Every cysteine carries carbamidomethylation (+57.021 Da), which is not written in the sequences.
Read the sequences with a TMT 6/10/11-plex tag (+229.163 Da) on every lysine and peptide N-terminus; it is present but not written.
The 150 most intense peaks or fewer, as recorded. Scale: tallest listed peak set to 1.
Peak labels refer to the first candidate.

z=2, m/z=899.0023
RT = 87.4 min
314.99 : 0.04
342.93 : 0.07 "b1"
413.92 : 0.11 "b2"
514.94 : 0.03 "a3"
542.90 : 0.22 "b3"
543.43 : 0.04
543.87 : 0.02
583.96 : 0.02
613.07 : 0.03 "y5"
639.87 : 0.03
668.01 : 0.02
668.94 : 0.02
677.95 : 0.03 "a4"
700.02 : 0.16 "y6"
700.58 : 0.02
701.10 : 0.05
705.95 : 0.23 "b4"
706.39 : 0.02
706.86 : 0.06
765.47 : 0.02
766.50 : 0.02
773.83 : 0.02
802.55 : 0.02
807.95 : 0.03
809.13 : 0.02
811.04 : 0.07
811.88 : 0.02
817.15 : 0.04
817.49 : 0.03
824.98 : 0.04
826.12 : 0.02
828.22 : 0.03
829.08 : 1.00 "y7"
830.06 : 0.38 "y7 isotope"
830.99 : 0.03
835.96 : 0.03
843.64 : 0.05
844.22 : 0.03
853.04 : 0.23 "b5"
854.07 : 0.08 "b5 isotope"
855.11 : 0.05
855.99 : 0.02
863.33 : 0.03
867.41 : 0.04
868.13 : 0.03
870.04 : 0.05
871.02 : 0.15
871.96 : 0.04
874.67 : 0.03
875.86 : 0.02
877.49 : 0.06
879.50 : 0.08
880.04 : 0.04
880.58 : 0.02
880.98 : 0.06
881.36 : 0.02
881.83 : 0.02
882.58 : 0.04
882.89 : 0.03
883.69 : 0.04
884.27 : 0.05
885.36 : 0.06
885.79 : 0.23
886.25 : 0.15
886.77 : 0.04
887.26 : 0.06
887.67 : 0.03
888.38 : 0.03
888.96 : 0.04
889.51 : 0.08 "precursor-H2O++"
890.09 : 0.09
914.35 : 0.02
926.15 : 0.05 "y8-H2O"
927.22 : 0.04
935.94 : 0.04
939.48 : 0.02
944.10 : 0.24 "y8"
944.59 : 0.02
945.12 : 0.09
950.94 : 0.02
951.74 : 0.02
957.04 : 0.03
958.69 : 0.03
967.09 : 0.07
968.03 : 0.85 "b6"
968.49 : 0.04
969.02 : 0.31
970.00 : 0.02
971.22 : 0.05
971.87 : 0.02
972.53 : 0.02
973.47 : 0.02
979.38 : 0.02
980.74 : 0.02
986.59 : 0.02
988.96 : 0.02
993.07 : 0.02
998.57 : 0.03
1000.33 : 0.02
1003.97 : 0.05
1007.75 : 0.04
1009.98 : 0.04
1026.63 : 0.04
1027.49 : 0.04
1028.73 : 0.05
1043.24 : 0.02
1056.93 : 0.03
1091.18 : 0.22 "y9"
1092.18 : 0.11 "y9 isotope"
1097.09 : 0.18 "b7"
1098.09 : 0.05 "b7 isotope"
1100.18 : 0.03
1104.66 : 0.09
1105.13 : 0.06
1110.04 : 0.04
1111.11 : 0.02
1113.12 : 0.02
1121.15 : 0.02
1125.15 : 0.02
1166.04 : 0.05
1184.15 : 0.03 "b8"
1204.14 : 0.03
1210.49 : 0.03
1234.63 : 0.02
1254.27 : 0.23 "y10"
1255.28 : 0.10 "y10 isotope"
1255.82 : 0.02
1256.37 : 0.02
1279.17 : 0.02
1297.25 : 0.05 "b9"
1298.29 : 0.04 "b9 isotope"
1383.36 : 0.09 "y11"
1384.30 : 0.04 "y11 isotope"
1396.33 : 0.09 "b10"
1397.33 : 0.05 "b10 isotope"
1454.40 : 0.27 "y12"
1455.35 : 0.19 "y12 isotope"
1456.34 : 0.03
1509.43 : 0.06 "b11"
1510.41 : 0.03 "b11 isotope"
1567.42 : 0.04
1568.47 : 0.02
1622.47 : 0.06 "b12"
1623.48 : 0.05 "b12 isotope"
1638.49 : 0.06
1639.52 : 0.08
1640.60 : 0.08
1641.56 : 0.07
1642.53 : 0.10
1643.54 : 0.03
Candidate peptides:
1) IAEYFDESLVLLR | 99%
Calculated monoisotopic mass: 1795.9923 Da
Error: -1.2 ppm
Explained intensity: 54%
Cleavages seen: 12 of 12
Protein: Galactose-3-O-sulfotransferase 3 (GAL3ST3, Q96A11)
Location: 240-252
Organism: Homo sapiens
Peptide ends: one end was not made by the enzyme
Residues whose order the peaks leave open: none

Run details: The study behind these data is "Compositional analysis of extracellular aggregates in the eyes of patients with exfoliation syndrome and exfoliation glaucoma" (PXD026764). Source species: Homo sapiens. The enzyme used for digestion was trypsin. Spectra were recorded on Orbitrap Fusion using CID fragmentation. Fragment masses are of low resolution, good to about 0.5 m/z.